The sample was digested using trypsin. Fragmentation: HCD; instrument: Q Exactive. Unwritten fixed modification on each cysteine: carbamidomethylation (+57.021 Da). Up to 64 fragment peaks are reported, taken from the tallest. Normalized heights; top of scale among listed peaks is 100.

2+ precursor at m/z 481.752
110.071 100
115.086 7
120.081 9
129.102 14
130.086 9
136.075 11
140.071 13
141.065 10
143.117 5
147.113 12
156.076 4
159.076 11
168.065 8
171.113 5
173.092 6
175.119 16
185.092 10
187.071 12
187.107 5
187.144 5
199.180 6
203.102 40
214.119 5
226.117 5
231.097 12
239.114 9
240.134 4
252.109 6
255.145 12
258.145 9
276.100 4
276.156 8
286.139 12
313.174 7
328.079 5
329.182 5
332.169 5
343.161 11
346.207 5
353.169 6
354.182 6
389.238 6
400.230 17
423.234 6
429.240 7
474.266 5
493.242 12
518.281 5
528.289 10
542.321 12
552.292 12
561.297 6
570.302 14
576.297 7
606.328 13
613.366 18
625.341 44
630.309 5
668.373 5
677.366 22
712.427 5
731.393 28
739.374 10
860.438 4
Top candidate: ADVALM[Oxidation]QAK
How sure: firm, 99%
Not ruled out: nothing close
Monoisotopic mass: 961.4903 Da | Explained intensity: 21% | Precursor neutral mass: 961.489 Da | Order not fixed by the main ion series: A1-D2, Q7-A8
Peak assignments:
ion	m/z
y6	677.37
y6-64	613.37
y1-18	129.10
y5	606.33
b3	286.14
y1	147.11
b2	187.07
y4	493.24
a2	159.08
a3	258.15
y1-17	130.09
y3-17	329.18
y3	346.21